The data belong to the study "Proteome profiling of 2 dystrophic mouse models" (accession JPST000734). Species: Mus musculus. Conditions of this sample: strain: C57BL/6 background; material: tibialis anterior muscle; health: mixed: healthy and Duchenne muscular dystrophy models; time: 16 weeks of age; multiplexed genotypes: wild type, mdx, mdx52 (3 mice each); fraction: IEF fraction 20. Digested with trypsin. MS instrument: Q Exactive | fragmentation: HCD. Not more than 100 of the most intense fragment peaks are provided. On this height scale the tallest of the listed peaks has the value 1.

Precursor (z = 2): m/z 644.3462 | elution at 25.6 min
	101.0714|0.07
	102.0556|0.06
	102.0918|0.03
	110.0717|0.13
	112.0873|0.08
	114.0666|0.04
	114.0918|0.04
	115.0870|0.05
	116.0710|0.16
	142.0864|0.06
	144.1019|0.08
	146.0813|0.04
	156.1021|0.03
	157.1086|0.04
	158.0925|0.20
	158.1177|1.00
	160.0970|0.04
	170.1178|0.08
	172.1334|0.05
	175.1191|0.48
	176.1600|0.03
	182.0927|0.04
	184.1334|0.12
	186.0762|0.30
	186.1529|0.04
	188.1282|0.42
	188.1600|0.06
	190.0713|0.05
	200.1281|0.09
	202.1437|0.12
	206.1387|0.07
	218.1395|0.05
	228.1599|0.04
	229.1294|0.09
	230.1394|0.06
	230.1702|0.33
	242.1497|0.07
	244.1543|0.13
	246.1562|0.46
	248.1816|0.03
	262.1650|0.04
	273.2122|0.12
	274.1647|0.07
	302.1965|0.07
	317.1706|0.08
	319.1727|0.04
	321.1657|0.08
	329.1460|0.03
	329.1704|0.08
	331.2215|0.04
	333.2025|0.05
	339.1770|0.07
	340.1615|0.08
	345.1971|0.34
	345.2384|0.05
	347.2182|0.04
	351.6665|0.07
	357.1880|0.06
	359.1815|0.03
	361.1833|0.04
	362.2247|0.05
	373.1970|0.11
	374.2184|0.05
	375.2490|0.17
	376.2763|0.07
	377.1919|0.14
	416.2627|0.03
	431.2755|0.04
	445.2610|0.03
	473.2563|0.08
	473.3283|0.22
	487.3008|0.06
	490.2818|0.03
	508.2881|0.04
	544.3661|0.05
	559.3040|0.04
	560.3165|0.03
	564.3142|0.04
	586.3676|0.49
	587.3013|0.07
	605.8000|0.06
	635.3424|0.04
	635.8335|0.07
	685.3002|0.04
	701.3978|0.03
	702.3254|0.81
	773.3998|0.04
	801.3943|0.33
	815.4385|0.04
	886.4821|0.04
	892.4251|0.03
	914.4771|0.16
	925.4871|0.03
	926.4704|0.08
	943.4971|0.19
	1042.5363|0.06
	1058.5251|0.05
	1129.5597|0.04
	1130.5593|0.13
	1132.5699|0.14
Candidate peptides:
- (+229.16)-DQNDVIQAR | confident
Theoretical neutral mass: 1286.6782 Da; Bonds covered: 8 of 8; Protein: Nebulin (Neb, A0A571BF58); Organism: Mus musculus; Termini: one end was not made by the enzyme; Order not shown by the fragments: none
Fragment assignments: 175.1191 y1+ +R; 246.1562 y2+ +A; 374.2184 y3+ +Q; 487.3008 y4+ +I; 244.1543 y4++; 586.3676 y5+ +V; 701.3978 y6+ +D; 815.4385 y7+ +N; 943.4971 y8+ +Q; 345.1971 b1+ +(+229.16)-D; 473.2563 b2+ +Q; 587.3013 b3+ +N; 702.3254 b4+ +D; 801.3943 b5+ +V; 914.4771 b6+ +I; 1042.5363 b7+ +Q; 157.1086 y1-H2O+; 158.0925 y1-NH3+; 229.1294 y2-NH3+; 357.1880 y3-NH3+; 925.4871 y8-H2O+; 926.4704 y8-NH3+; 685.3002 b4-NH3+; 445.2610 a2+; 559.3040 a3+; 773.3998 a5+; 886.4821 a6+; 635.3424 p-H2O++; 635.8335 p-NH3++; 242.1497 internal IQ; 329.1460 internal NDV; 101.0714 imm Q; 112.0873 imm R-NH3; 230.1702 whole tag